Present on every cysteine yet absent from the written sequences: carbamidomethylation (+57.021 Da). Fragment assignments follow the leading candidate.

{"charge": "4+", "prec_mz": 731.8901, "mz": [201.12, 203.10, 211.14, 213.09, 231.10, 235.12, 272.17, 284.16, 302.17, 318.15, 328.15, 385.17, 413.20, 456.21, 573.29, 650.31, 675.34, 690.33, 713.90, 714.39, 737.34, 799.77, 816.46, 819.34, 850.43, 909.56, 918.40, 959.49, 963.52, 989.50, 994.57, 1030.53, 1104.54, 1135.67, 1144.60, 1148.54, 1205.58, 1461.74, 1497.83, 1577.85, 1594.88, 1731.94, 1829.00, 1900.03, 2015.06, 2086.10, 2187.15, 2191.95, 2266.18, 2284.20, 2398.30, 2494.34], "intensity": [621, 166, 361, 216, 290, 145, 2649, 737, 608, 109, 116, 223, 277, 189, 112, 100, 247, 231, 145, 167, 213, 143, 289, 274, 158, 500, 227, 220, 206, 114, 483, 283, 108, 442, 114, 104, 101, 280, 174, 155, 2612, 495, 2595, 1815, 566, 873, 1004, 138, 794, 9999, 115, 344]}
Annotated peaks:
| m/z | ion |
|---|---|
| 201.12 | b(2) |
| 203.10 | int(TE-CO) |
| 211.14 | int(PL) |
| 213.09 | int(TE-H2O) |
| 231.10 | int(TE) |
| 235.12 | int(PH) |
| 284.16 | b(3)-H2O |
| 302.17 | b(3) |
| 328.15 | int(TEP) |
| 385.17 | int(PTAD) |
| 413.20 | b(4)-H2O |
| 456.21 | int(PTADA) |
| 713.90 | y(13) 2+ |
| 799.77 | y(23) 3+ |
| 909.56 | y(8) |
| 1135.67 | y(10) |
| 1497.83 | y(14) |
| 1577.85 | y(15)-NH3 |
| 1594.88 | y(15) |
| 1731.94 | y(16) |
| 1829.00 | y(17) |
| 1900.03 | y(18) |
| 2015.06 | y(19) |
| 2086.10 | y(20) |
| 2187.15 | y(21) |
| 2266.18 | y(22)-H2O |
| 2284.20 | y(22) |
| 2494.34 | y(24) |
Rank 1: SLTEPLPTADAPHPAGPHPESPALRPLR
Probability: 0.99
Other contenders: none close
Modified residues: none
Mass error: +0.3 ppm
Explained intensity: 79%
Bond coverage: 16 of 27
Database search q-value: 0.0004
From protein: Metal-dependent hydrolase (SRIMR7_06975, A0ABY3YVN9)
Position in protein: 8-35

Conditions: Species sampled: Streptomyces rimosus subsp. rimosus. Sample conditions: material: cells. Proteolysis was carried out with trypsin. MS/MS acquired on Q Exactive HF. Multiply charged fragments may be listed at their singly charged m/z, since the data were charge-deconvoluted.